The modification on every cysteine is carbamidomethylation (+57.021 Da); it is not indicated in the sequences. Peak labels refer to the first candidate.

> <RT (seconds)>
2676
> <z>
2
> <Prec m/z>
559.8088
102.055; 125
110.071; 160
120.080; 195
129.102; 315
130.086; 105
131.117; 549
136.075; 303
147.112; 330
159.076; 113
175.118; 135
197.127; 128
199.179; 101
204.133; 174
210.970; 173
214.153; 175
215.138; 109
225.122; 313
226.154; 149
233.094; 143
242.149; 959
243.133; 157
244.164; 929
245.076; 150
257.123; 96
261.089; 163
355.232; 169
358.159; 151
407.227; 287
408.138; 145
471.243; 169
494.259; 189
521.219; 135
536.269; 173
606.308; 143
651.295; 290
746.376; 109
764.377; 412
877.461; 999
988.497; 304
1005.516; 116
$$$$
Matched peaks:
147.112: y1 +K
244.164: y2 +P
407.227: y3 +Y
536.269: y4 +E
651.295: y5 +D
764.377: y6 +L
877.461: y7 +L
1005.516: y8 +Q
242.149: b2 +IQ
355.232: b3 +L
129.102: y1-H2O
130.086: y1-NH3
226.154: y2-H2O
988.497: y8-NH3
494.259: y8-H2O^2
225.122: b2-NH3
214.153: a2
245.076: internal DE
358.159: internal LDE
408.138: internal DEY
471.243: internal LLDE
521.219: internal LDEY
102.055: immonium E
136.075: immonium Y
Possible identities:
1. IQLLDEYPK: 0.99
PTMs: none | Elemental formula: C52H83N11O16 | Calculated monoisotopic mass: 1117.6019 Da | Share of listed intensity explained: 74% | Bonds covered: 8 of 8 | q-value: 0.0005 | From protein: 60S acidic ribosomal protein P0 (LOC116299765, A0A6P8IEL0) | Location: 18-26 | Neutral mass: 1117.603 Da | Residues the ladder does not order: none

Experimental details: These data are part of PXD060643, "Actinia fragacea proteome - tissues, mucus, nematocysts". Taxonomy: Actinia fragacea. Sample conditions: extract: SDT buffer protein extract, trypsin digest. The protease here was trypsin. Data acquired on Q Exactive HF.